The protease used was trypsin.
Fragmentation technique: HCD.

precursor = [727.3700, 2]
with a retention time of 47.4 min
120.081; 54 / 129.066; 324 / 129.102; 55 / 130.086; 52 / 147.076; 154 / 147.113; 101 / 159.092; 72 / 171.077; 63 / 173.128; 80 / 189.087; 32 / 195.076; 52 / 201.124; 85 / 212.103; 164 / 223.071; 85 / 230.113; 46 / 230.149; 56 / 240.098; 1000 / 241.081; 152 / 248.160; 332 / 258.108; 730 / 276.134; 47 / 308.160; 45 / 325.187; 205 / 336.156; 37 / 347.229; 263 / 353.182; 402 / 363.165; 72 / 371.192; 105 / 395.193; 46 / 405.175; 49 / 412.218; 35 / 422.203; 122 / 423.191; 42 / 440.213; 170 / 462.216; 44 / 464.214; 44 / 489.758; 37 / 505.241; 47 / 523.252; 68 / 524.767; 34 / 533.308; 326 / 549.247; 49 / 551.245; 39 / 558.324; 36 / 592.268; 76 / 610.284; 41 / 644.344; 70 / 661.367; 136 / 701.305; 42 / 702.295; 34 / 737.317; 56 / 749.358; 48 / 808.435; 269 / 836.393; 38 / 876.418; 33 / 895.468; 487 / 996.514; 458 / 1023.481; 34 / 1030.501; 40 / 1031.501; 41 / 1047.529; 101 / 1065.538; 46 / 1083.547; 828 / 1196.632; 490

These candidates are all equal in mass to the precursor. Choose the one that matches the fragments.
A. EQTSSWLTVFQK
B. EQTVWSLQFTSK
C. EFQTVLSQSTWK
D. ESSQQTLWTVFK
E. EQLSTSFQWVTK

E = EQLSTSFQWVTK. A count of matched b and y ions gives 3 for A, 4 for B, 2 for C, 1 for D and 12 for E.

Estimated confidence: 99%
Peak identities: 120.081 is imm F; 129.102 is y1-H2O; 130.086 is y1-NH3; 147.113 is y1; 159.092 is imm W; 171.077 is ST-H2O internal; 173.128 is LS-CO internal; 189.087 is ST internal; 201.124 is LS internal; 230.113 is a2; 230.149 is y2-H2O; 240.098 is b2-H2O; 241.081 is b2-NH3; 248.160 is y2; 258.108 is b2; 276.134 is FQ internal; 336.156 is TSF internal; 347.229 is y3; 353.182 is b3-H2O; 363.165 is SFQ internal; 371.192 is b3; 440.213 is b4-H2O; 462.216 is FQW internal; 464.214 is TSFQ internal; 489.758 is y8-H2O++; 533.308 is y4; 549.247 is SFQW internal; 644.344 is y5-NH3; 661.367 is y5; 808.435 is y6; 895.468 is y7; 996.514 is y8; 1065.538 is y9-H2O; 1083.547 is y9; 1196.632 is y10